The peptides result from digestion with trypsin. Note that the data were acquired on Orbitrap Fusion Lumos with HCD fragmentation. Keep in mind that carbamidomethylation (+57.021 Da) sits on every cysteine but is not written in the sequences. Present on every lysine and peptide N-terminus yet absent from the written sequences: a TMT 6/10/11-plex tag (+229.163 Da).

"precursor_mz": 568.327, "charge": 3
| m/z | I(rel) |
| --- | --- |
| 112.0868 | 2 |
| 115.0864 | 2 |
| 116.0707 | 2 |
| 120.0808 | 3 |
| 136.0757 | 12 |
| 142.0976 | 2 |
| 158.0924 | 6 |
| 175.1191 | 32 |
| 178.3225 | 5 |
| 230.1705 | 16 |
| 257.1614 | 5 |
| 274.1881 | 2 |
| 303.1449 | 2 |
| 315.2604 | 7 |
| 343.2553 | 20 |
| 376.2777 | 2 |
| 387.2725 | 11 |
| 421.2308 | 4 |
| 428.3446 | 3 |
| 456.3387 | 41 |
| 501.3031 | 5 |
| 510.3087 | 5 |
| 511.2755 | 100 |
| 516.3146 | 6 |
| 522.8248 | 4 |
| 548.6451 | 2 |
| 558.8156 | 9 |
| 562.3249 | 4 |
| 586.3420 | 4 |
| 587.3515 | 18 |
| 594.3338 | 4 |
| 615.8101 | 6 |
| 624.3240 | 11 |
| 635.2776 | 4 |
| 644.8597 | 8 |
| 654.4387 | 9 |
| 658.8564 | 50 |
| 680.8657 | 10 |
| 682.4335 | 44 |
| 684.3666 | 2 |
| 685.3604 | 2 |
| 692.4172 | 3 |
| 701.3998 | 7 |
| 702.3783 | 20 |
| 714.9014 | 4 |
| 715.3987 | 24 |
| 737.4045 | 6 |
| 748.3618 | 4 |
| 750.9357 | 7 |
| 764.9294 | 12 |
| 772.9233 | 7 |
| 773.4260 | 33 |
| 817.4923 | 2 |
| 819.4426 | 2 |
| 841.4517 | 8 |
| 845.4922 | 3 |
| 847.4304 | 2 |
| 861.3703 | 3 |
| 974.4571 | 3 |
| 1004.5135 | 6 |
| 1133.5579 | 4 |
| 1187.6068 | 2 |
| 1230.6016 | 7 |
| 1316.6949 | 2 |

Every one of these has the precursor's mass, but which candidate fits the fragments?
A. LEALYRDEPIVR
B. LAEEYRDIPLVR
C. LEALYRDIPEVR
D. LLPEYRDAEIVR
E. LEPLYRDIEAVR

Answer: D

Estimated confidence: very high, 99%
Annotation: 175.12 [y1] | 274.19 [y2] | 387.27 [y3] | 516.31 [y4] | 587.35 [y5] | 702.38 [y6] | 511.28 [y8^2] | 624.32 [y10^2] | 680.87 [y11^2] | 343.26 [b1] | 456.34 [b2] | 682.43 [b4] | 845.49 [b5] | 501.30 [b6^2] | 558.82 [b7^2] | 594.33 [b8^2] | 1316.69 [b9] | 658.86 [b9^2] | 715.40 [b10^2] | 764.93 [b11^2] | 158.09 [y1-NH3] | 257.16 [y2-NH3] | 684.37 [y6-H2O] | 841.45 [y7-NH3] | 421.23 [y7-NH3^2] | 1004.51 [y8-NH3] | 1133.56 [y9-NH3] | 1230.60 [y10-NH3] | 615.81 [y10-NH3^2] | 315.26 [a1] | 428.34 [a2] | 654.44 [a4] | 562.32 [precursor-H2O^3] | 112.09 [immonium R-NH3] | 136.08 [immonium Y] | 230.17 [tag ion]